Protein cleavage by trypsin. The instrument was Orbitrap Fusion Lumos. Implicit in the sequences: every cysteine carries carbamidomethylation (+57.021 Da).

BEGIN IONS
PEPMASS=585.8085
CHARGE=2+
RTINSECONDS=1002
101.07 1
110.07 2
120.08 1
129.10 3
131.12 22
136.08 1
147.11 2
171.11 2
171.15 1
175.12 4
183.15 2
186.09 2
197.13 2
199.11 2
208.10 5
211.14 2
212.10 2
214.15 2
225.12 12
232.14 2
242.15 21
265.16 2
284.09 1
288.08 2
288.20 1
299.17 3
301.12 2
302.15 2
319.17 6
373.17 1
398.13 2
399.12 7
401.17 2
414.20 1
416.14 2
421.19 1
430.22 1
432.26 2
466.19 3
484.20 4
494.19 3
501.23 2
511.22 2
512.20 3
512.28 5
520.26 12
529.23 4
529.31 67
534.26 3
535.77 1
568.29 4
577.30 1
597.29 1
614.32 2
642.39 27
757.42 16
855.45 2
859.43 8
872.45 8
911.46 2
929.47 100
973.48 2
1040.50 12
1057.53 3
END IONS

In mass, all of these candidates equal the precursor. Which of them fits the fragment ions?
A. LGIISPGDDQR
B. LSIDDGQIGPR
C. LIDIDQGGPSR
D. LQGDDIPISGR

Answer: D

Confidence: 99%
Peak identities:
| m/z | ion |
|---|---|
| 101.07 | immonium Q |
| 175.12 | y1 |
| 183.15 | internal-IP-CO |
| 186.09 | internal-QG |
| 211.14 | internal-IP |
| 214.15 | a2 |
| 225.12 | b2-NH3 |
| 232.14 | y2 |
| 242.15 | b2 |
| 265.16 | y5++ |
| 288.08 | internal-GDD |
| 299.17 | b3 |
| 301.12 | internal-QGD |
| 302.15 | y3-NH3 |
| 319.17 | y3 |
| 401.17 | internal-GDDI |
| 414.20 | b4 |
| 416.14 | internal-QGDD |
| 432.26 | y4 |
| 501.23 | a5 |
| 511.22 | b5-H2O |
| 512.20 | b5-NH3 |
| 512.28 | y5-NH3 |
| 520.26 | y10-H2O++ |
| 529.23 | b5 |
| 529.31 | y5 |
| 577.30 | parent-NH3++ |
| 642.39 | y6 |
| 757.42 | y7 |
| 872.45 | y8 |
| 911.46 | y9-H2O |
| 929.47 | y9 |
| 1040.50 | y10-NH3 |
| 1057.53 | y10 |